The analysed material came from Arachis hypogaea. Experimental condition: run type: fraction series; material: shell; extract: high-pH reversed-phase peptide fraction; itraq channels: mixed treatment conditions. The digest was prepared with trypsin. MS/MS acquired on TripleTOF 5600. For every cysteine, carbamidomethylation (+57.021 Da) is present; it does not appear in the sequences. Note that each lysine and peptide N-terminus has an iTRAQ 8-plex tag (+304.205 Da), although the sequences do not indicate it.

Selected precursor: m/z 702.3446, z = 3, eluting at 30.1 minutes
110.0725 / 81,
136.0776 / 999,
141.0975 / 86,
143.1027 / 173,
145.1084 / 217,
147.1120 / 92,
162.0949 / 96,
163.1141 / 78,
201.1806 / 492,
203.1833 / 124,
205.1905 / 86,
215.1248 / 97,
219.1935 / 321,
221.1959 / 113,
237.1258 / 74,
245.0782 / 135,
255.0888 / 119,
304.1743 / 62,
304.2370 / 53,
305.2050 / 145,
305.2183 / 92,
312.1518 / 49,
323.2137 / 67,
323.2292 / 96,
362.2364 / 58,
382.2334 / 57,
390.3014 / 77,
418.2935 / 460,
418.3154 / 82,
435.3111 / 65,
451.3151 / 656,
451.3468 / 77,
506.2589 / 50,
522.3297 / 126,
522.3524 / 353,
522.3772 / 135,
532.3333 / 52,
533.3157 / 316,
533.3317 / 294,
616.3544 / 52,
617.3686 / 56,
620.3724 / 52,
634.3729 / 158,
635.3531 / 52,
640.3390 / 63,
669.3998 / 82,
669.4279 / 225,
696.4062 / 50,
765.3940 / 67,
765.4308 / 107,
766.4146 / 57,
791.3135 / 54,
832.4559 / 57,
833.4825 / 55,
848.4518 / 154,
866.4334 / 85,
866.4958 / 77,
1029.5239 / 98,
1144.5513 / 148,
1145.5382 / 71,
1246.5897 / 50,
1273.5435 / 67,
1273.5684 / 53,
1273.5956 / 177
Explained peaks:
m/z 451.3151: y(1) +K
m/z 522.3524: y(2) +A
m/z 669.4279: y(3) +F
m/z 832.4559: y(4) +Y
m/z 418.2935: b(1) +I
m/z 533.3157: b(2) +N[Deamidated]
m/z 634.3729: b(3) +T
m/z 765.3940: b(4) +M
m/z 866.4334: b(5) +T
m/z 1029.5239: b(6) +Y
m/z 1144.5513: b(7) +D
m/z 1273.5956: b(8) +E
m/z 616.3544: b(3)-H2O
m/z 617.3686: b(3)-NH3
m/z 848.4518: b(5)-H2O
m/z 390.3014: a(1)
m/z 245.0782: internal-DE
m/z 136.0776: Imm-Y
m/z 1145.5382: b(7) 13C
Putative IDs: {"IN[Deamidated]TMTYDEYFAK": "confident, 98%"}
Matched intensity: 48%
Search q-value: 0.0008
From protein: ATP synthase subunit d, mitochondrial (Ahy_A09g041504, A0A444XT34)